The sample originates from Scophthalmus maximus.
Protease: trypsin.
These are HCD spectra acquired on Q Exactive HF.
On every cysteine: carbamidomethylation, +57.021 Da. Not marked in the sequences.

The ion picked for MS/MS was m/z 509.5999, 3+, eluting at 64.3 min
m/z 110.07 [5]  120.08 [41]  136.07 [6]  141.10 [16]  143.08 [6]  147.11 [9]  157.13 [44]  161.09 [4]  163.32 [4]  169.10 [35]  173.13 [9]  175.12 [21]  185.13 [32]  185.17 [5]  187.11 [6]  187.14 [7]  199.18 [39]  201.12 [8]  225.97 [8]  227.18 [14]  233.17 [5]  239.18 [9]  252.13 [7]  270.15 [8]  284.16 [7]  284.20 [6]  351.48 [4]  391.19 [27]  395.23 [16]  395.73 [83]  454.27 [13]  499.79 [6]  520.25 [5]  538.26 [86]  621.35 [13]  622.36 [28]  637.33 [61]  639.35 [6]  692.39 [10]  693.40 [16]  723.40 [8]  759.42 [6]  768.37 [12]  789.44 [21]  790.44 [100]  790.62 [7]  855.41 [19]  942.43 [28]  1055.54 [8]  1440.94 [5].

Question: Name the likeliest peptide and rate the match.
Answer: ALVSTISSMVFSER, 0.99

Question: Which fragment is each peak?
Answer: y4 538.26, y5 637.33, a2 157.13, Imm-F 120.08, int(VS-H2O) 169.10, b2 185.13, y8 942.43, y3 391.19, y1 175.12, y7 855.41, b5-H2O 454.27, y6 768.37, int(IS-CO) 173.13, int(IS) 201.12, int(VS) 187.11, b3 284.20, b8 759.42, y4-H2O 520.25

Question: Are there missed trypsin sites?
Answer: No.